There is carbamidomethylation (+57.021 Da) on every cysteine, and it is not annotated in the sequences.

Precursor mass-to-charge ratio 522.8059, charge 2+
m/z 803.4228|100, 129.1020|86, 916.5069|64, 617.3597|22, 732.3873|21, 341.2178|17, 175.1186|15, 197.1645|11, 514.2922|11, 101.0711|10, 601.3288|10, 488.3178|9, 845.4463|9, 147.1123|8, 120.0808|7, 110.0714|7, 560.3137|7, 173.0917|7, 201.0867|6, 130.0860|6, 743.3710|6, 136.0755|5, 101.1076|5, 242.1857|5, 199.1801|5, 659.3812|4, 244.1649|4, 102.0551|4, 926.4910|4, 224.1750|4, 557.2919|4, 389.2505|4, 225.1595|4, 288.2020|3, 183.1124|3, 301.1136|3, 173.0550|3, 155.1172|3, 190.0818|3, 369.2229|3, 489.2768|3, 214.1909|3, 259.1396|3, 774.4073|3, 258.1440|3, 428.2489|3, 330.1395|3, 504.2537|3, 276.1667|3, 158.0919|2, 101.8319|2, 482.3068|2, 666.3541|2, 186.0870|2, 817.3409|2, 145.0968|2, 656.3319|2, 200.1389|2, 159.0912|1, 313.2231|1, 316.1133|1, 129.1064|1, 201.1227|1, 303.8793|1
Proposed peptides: {"KLADEVITR": "confident, 99%"}
PTMs: none
Monoisotopic mass: 1043.5975 Da
Mass error: -0.3 ppm
Explained intensity: 51%
Bond coverage: 8 of 8
Protein: DDB1- and CUL4-associated factor 6 (DCAF6, Q58WW2)
Protein's organism: Homo sapiens
Assigned peaks: y1 = 175.1186, y2 = 276.1667, y3 = 389.2505, y4 = 488.3178, y5 = 617.3597, y6 = 732.3873, y7 = 803.4228, y8 = 916.5069, b2 = 242.1857, b3 = 313.2231, b4 = 428.2489, b5 = 557.2919, y1-NH3 = 158.0919, y2-NH3 = 259.1396, b2-H2O = 224.1750, b2-NH3 = 225.1595, a1 = 101.1076, a2 = 214.1909, prec-NH3^2 = 514.2922, int ADE = 316.1133, immonium E = 102.0551

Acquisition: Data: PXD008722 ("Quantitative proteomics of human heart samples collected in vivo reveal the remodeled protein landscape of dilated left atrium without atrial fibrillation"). This one is from Homo sapiens. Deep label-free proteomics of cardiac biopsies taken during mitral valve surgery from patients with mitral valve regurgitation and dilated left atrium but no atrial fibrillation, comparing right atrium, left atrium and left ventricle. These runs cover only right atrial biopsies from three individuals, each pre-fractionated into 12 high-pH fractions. Peptides were generated by digestion with trypsin. These are HCD spectra acquired on Q Exactive.